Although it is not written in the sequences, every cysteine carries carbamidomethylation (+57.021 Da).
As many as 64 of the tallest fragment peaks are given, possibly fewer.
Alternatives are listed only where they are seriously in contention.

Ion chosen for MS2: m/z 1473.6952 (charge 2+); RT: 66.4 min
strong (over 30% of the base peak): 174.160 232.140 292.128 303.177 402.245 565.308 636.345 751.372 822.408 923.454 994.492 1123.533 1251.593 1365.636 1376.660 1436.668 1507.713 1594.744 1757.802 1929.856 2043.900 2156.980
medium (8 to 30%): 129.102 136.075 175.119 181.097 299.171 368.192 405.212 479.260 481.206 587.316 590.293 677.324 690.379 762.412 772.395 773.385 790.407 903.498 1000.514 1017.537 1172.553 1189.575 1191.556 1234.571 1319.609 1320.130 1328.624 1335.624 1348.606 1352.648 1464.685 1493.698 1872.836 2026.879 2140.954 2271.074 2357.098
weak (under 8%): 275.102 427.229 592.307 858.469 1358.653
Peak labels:
136.075: immonium Y
175.119: y1
232.140: y2
275.102: b2-NH3
292.128: b2
299.171: int(QLG)
303.177: y3
402.245: y4
405.212: b3
427.229: int(QLGQ)
565.308: y5
590.293: b5
636.345: y6
677.324: b6
751.372: y7
762.412: a7
772.395: b7-H2O
773.385: b7-NH3
790.407: b7
822.408: y8
903.498: b8
923.454: y9
994.492: y10
1000.514: b9-NH3
1017.537: b9
1123.533: y11
1172.553: b11-NH3
1189.575: b11
1234.571: y12-NH3
1251.593: y12
1319.609: y26-NH3(2+)
1335.624: b12-NH3
1348.606: y13-NH3
1352.648: b12
1365.636: y13
1436.668: y14
1464.685: p-H2O(2+)
1493.698: b14-NH3
1507.713: y15
1594.744: y16
1757.802: y17
1872.836: y18
1929.856: y19
2026.879: y20-NH3
2043.900: y20
2156.980: y21
2357.098: y23
Shortlist:
#1 YQLGQSLLNGDYSAANQEATADAYVAGR: 0.99
Mods: none | Formula: C126H192N36O46 | Precursor error: -1.1 ppm | Bond coverage: 25 of 27 | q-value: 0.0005 | Precursor neutral mass: 2945.376 Da

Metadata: Sample conditions: organism: Lactiplantibacillus plantarum; strain: PCM 2675; material: extracellular vesicles; medium: MRS agar. Proteins were subjected to digestion with trypsin. Instrument: Q Exactive HF.